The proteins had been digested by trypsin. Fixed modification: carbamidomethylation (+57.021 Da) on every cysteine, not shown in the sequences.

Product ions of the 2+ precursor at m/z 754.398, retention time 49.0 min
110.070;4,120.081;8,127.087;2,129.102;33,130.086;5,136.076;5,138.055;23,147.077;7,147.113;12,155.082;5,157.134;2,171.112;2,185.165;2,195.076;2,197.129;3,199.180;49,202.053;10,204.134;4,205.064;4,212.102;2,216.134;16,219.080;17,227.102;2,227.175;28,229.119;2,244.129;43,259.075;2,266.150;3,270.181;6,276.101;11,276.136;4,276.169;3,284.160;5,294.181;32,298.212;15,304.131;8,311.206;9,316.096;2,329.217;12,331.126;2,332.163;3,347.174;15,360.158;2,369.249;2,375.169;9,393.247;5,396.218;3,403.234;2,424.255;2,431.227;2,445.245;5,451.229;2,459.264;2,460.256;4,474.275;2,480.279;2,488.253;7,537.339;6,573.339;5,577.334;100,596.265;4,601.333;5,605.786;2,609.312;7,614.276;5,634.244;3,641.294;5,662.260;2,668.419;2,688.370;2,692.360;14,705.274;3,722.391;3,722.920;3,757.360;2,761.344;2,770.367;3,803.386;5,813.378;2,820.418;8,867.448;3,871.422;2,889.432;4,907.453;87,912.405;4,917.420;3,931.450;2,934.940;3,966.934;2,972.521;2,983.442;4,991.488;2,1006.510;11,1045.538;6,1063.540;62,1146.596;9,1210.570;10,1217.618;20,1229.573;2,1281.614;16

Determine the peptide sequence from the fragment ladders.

The neutral mass of the precursor (m/z 754.398, 2+) is 1506.781 Da.

The y series goes from the C-terminus, and its starting value is water plus a proton (19.018):
y1 147.113: +128.095 = K
y2 294.181: +147.068 = F
y3 393.247: +99.066 = V
y4 480.279: +87.032 = S
y5 577.334: +97.055 = P
y6 692.360: +115.026 = D
y7 820.418: +128.058 = Q
y8 907.453: +87.035 = S
y9 1006.510: +99.057 = V
y10 1063.540: +57.030 = G
y11 1210.570: +147.030 = M(+15.99)
y12 1281.614: +71.044 = A
Subtracting the last y ion from MH+: 226.17 = maybe L/I + L/I

The b ladder begins at 1.007 (a proton) and is read from the N-terminus:
b2 227.175: +226.168 = maybe L/I + L/I
b3 298.212: +71.037 = A
b4 445.245: +147.033 = M(+15.99)
b 601.333: +156.088 = tentatively R, or G + V, order unknown
b 688.370: +87.037 = S
b 931.450: +243.080 = tentatively D + Q, or E + N, order unknown

Putting the steps together: [226.168 Da]AM[+15.9949]GVSQDPSVFK. This is not a full sequence.

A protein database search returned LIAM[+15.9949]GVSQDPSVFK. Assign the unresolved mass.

226.168: LI, 226.168 by calculation
Total: 1506.775 Da calculated, 1506.781 Da from the precursor.

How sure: near certain, 99%
Peak annotations:
577.334,y(5)
907.453,y(8)
1063.540,y(10)
199.180,a(2)
244.129,int(GVS)
129.102,y(1)-H2O
294.181,y(2)
227.175,b(2)
1217.618,y(12)-CH4SO
219.080,int(AM[+15.9949])
1281.614,y(12)
298.212,b(3)
692.360,y(6)
147.113,y(1)
1006.510,y(9)
276.101,int(AM[+15.9949]G)
1210.570,y(11)
375.169,int(AM[+15.9949]GV)
820.418,y(7)
120.081,imm. F
304.131,int(M[+15.9949]GV)
1045.538,y(10)-H2O
537.339,b(6)-CH4SO
803.386,y(7)-NH3
445.245,b(4)
601.333,b(6)
130.086,y(1)-NH3
284.160,int(PSV)
573.339,a(6)
393.247,y(3)
205.064,int(M[+15.9949]G)
889.432,y(8)-H2O
266.150,int(PSV-H2O)
722.391,prec-CH4SO++
332.163,int(IAM[+15.9949])
276.169,y(2)-H2O
688.370,b(7)
431.227,int(PSVF)
480.279,y(4)
331.126,int(SQD)
931.450,b(9)
605.786,y(11)++